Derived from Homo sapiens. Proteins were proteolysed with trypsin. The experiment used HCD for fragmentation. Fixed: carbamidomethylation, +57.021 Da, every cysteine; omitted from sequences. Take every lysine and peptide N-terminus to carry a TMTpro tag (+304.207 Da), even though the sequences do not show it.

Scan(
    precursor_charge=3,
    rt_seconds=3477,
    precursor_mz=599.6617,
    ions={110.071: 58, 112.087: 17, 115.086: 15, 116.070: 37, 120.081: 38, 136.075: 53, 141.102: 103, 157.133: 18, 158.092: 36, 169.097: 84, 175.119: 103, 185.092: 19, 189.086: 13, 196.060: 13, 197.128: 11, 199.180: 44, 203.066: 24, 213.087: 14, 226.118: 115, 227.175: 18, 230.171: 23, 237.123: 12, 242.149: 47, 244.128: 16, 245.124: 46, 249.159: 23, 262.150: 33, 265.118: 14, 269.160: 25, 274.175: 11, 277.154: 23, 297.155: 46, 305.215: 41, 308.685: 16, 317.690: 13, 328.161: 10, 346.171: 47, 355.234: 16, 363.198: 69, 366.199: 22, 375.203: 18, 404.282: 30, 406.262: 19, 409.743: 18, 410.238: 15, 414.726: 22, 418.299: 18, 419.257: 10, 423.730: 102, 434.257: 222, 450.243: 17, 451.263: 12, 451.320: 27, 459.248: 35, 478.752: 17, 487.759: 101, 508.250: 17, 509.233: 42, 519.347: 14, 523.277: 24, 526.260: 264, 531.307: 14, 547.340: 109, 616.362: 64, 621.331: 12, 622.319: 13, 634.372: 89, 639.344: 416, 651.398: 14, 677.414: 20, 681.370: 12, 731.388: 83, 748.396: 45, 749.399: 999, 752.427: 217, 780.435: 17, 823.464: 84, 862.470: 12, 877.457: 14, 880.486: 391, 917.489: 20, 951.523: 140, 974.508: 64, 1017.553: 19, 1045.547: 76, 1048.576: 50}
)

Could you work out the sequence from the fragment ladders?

Precursor m/z 599.6617 at 3+ works out to 1795.963 Da neutral mass.

y fragments, read from the C-terminus, starting with one water and one proton (19.018):
y1 175.119: +156.101 = R
y2 262.150: +87.031 = S
y3 363.198: +101.048 = T
y4 526.260: +163.062 = Y
y5 639.344: +113.084 = L/I
y6 752.427: +113.083 = L/I
y7 823.464: +71.037 = A
y8 880.486: +57.022 = G
y9 951.523: +71.037 = A
y10 1048.576: +97.053 = P
The whole peptide (MH+) lies 748.39 above the last y ion, matching a stretch of undetermined residues

Reading the b ions from the N-terminus, with a proton (1.007) as the start:
b1 434.257: +433.250 = E with the terminal +304.21
b2 547.340: +113.083 = L/I
b3 634.372: +87.032 = S
b4 749.399: +115.027 = D
b6 917.489: +168.090 = maybe A + P; order not shown
b7 974.508: +57.019 = G
b8 1045.547: +71.039 = A

Record: peptide ELSDPAGAIIYTSR, matched; mass 1795.964 Da, calculated. Note that the steps do not separate L from I.

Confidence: 0.99
Assigned peaks: 175.119 -> y1 +R, 262.150 -> y2 +S, 363.198 -> y3 +T, 526.260 -> y4 +Y, 639.344 -> y5 +I, 752.427 -> y6 +I, 823.464 -> y7 +A, 880.486 -> y8 +G, 951.523 -> y9 +A, 1048.576 -> y10 +P, 434.257 -> b1 +E, 547.340 -> b2 +L, 634.372 -> b3 +S, 749.399 -> b4 +D, 917.489 -> b6 +PA, 974.508 -> b7 +G, 1045.547 -> b8 +A, 158.092 -> y1-NH3, 245.124 -> y2-NH3, 346.171 -> y3-NH3, 508.250 -> y4-H2O, 509.233 -> y4-NH3, 621.331 -> y5-H2O, 622.319 -> y5-NH3, 862.470 -> y8-H2O, 616.362 -> b3-H2O, 731.388 -> b4-H2O, 406.262 -> a1, 519.347 -> a2, 1017.553 -> a8, 141.102 -> int(PA-CO), 169.097 -> int(PA), 185.092 -> int(DP-CO), 189.086 -> int(TS), 199.180 -> int(II-CO), 203.066 -> int(SD), 213.087 -> int(DP), 226.118 -> int(PAG), 227.175 -> int(II), 237.123 -> int(YT-CO), 242.149 -> int(GAI), 249.159 -> int(IY-CO), 265.118 -> int(YT), 277.154 -> int(IY), 297.155 -> int(PAGA), 355.234 -> int(GAII), 410.238 -> int(PAGAI), 112.087 -> immonium R-NH3, 136.075 -> immonium Y, 305.215 -> cleaved tag